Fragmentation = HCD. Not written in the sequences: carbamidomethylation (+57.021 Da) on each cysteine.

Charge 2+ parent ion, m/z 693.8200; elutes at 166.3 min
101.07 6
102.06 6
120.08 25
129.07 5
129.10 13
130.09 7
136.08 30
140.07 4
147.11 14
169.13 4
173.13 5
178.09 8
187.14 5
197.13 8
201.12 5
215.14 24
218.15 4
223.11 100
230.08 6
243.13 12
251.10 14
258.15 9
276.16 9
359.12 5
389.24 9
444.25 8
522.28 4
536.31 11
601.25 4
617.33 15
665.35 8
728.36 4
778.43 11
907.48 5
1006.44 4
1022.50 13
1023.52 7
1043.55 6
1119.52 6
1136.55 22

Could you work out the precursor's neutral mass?
Mass (neutral) 1385.625 Da, computed as (m/z − 1.00728) × 2.

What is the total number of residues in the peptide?
Residues: 11.

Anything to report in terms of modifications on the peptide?
Yes, deamidation on Q7.

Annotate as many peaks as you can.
[(147.11, "y1 +K"), (276.16, "y2 +E"), (389.24, "y3 +L"), (536.31, "y4 +F"), (665.35, "y5 +Q(deam)"), (778.43, "y6 +L"), (907.48, "y7 +E"), (1022.50, "y8 +D"), (1136.55, "y9 +N"), (251.10, "b2 +SY"), (129.10, "y1-H2O"), (130.09, "y1-NH3"), (258.15, "y2-H2O"), (1119.52, "y9-NH3"), (223.11, "a2"), (215.14, "EL-CO internal"), (230.08, "ND internal"), (243.13, "EL internal"), (359.12, "NDE internal"), (102.06, "Imm-E"), (120.08, "Imm-F"), (136.08, "Imm-Y")]

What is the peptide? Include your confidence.
SYNDELQ(deam)FLEK (0.90)

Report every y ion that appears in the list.
y1, y2, y3, y4, y5, y6, y7, y8 and y9.

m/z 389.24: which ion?
The peak at m/z 389.24 belongs to y3, i.e. the last 3 residues (LEK), charge 1+.

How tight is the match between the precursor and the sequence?
Expected m/z 693.8248; deviation -6.9 ppm.